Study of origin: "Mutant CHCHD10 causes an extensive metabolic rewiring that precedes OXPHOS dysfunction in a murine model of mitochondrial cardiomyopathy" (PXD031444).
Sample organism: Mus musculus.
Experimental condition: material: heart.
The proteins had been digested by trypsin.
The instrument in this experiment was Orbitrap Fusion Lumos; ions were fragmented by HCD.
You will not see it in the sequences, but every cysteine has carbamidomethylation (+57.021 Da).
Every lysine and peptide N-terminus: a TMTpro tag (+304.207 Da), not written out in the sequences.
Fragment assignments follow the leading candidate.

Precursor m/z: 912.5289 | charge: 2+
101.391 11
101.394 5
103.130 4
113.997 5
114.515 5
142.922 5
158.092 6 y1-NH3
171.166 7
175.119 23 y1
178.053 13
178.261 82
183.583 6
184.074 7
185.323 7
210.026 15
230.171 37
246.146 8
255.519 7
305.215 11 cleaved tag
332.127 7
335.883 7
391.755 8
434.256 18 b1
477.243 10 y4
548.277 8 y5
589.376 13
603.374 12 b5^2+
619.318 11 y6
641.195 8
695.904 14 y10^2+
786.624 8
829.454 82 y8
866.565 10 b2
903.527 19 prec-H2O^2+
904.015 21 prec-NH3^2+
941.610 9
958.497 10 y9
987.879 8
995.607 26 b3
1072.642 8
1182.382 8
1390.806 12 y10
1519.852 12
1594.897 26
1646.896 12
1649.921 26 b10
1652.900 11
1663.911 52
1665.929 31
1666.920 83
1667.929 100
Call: EKEPIAASTNR (almost certain)
Modified residues: only the fixed ones | Formula: C66[13C]14H136N18[15N]4O25 | Calculated monoisotopic mass: 1823.0398 Da | Matched intensity: 33% | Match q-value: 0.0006 | From protein: Spectrin alpha chain, non-erythrocytic 1 (Sptan1, P16546) | Residues: 802-812 | Neutral mass: 1823.043 Da | Order not fixed by the main ion series: P4-I5, S8-N10